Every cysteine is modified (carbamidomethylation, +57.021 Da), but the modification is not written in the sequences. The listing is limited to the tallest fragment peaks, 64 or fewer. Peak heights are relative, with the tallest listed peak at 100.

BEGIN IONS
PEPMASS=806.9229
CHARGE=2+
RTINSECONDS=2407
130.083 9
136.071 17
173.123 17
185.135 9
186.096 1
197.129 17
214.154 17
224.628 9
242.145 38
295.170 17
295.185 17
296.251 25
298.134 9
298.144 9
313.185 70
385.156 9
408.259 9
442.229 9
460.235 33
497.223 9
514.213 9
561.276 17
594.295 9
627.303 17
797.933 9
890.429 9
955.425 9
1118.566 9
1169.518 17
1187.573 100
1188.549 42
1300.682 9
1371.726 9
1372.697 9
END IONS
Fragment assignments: y4 at 460.235, y5 +T at 561.276, y8 +SEL at 890.429, y11 +PAE at 1187.573, y11++ at 594.295, y12 +L at 1300.682, y13 +A at 1371.726, b2 +QL at 242.145, b3 +A at 313.185, y1-NH3 at 130.083, y4-H2O at 442.229, y11-H2O at 1169.518, b3-H2O at 295.170, b4-H2O at 408.259, a2 at 214.154, prec-H2O++ at 797.933, PAE internal at 298.134, PAESE internal at 514.213, PAESEL internal at 627.303
Best candidate: QLALPAESELTPESK - high
Chemical formula: C70H117N17O26; Calculated monoisotopic mass: 1611.8356 Da; Error: -2.7 ppm; Intensity explained: 67%; Bond coverage: 6 of 14; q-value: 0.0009; Observed mass: 1611.831 Da; Order not fixed by the main ion series: Q1-L2, P5-E7, S8-L10, P12-K15

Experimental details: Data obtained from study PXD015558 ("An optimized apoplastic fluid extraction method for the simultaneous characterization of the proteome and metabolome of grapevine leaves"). Origin (species): Vitis vinifera. Enzyme used for proteolysis: trypsin. Data acquired on TripleTOF 6600.